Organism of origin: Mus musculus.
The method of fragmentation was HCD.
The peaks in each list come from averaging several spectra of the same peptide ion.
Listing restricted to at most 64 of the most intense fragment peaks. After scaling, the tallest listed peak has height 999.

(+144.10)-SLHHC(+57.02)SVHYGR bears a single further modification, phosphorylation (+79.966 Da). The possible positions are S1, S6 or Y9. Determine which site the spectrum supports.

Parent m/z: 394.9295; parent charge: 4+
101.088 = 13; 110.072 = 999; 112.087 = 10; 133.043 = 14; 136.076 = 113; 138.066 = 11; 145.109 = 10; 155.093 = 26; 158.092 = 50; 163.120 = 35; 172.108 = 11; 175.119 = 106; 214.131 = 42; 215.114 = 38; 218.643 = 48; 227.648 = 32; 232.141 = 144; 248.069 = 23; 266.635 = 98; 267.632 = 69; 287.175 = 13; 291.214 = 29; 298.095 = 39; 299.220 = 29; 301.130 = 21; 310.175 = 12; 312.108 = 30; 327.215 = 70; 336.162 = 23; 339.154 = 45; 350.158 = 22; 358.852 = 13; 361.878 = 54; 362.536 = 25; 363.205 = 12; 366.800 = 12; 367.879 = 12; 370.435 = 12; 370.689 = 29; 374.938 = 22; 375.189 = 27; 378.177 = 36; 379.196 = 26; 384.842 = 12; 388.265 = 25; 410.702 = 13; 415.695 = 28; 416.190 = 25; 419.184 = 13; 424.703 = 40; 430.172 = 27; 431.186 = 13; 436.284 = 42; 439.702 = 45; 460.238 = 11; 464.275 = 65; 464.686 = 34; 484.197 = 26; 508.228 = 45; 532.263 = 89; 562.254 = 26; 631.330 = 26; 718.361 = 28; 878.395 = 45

The modified site is S1, giving (+144.10)-S(+79.97)LHHC(+57.02)SVHYGR. S1, not S6, is consistent with y(8)+++ at 339.154, y(7)++ at 439.702 and y(7) at 878.395. Checked against y(4)++ at 266.635, y(7)++ at 439.702 and y(4) at 532.263: S1 fits, no fit for Y9.

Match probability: 99%
Peak identities: H immonium 110.072, R-NH3 immonium 112.087, C(cam) immonium 133.043, Y immonium 136.076, intact tag 145.109, y(1)-NH3 158.092, y(1) 175.119, y(2)-H2O 214.131, y(2)-NH3 215.114, y(2) 232.141, internal-C(+57.02)S 248.069, y(4)++ 266.635, internal-HC(+57.02) 298.095, internal-HY 301.130, b(1) 312.108, b(2)-H3PO4 327.215, y(8)+++ 339.154, b(4)++ 350.158, prec-H3PO4++++ 370.435, y(3)-NH3 378.177, y(9)+++ 384.842, b(6)-H3PO4++ 424.703, b(5)++ 430.172, y(7)-NH3++ 431.186, y(7)++ 439.702, b(3)-H3PO4 464.275, b(6)-H2O++ 464.686, internal-HC(+57.02)SV 484.197, y(8)++ 508.228, y(4) 532.263, b(3) 562.254, y(5) 631.330, y(6) 718.361, y(7) 878.395